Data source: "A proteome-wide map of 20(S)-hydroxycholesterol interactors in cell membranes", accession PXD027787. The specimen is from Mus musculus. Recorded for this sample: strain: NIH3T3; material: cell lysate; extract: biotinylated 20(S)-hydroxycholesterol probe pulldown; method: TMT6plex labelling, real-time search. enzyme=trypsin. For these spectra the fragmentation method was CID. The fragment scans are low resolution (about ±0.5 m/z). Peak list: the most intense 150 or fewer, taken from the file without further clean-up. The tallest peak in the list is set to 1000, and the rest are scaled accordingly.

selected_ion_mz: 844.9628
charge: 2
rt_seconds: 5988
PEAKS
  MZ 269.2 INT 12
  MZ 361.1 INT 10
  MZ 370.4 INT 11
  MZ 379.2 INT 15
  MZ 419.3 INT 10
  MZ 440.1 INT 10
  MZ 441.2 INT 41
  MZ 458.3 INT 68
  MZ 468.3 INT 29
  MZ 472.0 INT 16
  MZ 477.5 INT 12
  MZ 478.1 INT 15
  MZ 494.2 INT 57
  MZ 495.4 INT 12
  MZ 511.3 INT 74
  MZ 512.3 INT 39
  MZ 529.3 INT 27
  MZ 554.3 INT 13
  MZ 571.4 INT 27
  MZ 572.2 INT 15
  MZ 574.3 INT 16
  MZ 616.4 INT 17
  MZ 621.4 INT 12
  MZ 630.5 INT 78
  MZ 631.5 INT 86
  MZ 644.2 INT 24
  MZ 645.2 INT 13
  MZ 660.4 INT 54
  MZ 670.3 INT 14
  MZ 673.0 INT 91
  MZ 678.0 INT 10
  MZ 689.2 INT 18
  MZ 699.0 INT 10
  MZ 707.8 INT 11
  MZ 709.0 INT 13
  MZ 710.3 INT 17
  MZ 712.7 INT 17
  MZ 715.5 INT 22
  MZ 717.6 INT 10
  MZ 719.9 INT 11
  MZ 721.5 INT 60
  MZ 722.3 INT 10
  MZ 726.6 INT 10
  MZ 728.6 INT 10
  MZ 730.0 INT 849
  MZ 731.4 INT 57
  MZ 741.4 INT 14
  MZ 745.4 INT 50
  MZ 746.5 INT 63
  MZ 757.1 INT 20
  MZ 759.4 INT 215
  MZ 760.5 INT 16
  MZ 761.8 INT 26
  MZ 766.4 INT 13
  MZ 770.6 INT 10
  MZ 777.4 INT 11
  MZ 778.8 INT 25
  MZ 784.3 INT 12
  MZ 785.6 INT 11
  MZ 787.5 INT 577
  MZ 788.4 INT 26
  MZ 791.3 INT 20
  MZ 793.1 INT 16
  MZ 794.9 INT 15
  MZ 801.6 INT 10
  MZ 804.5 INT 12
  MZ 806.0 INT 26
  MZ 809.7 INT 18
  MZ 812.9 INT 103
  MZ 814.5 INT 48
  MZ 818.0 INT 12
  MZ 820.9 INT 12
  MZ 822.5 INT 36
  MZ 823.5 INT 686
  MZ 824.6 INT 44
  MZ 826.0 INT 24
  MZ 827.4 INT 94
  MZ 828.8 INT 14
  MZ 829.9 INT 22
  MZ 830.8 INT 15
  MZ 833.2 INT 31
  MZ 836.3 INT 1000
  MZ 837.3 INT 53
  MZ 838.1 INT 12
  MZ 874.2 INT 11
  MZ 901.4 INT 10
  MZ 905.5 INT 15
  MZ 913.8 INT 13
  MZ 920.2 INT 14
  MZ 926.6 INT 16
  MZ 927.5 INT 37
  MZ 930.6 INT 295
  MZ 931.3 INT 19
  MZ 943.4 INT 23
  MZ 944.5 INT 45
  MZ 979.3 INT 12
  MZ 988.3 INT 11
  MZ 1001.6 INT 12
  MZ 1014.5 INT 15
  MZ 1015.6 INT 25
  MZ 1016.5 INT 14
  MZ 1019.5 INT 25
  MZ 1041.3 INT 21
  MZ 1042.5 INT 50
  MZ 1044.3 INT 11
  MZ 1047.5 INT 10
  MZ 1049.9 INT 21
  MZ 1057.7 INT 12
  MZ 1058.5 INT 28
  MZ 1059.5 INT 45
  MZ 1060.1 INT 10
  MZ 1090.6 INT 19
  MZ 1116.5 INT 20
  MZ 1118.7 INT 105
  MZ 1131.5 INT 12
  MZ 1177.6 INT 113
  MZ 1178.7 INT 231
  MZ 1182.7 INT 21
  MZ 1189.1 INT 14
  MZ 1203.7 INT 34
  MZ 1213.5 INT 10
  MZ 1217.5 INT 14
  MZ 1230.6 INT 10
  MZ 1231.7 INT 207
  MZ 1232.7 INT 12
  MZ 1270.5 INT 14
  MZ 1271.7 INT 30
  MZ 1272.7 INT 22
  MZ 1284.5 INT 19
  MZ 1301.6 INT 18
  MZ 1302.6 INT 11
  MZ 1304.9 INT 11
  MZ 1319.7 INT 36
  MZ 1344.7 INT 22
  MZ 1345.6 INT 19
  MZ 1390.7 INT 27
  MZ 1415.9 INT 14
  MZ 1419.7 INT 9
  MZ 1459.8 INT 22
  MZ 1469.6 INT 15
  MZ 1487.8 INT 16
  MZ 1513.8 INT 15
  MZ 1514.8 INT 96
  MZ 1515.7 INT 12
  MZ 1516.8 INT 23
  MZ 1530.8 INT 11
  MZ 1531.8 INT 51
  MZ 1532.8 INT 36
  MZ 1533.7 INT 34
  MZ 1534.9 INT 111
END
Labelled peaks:
y4-NH3	441.2
y4	458.3
y5	571.4
y10(2+)	673.0
y11(2+)	730.0
a5	731.4
b5	759.4
b5+i	760.5
y12(2+)	787.5
prec-H2O(2+)	836.3
y8	930.6
b7	1019.5
b8	1118.7
a9	1203.7
b9	1231.7
b9+i	1232.7
b12	1514.8
b12+i	1515.7
Ranking:
- DDNGK[+229.1629]PYVLPSVR [99%]
Formula: C72[13C]4H122N19[15N]O23; Calculated mass: 1687.9096 Da; Error: +0.8 ppm; From protein: Aspartate aminotransferase, mitochondrial (Got2, P05202); Location: 69-81; Taxon: Mus musculus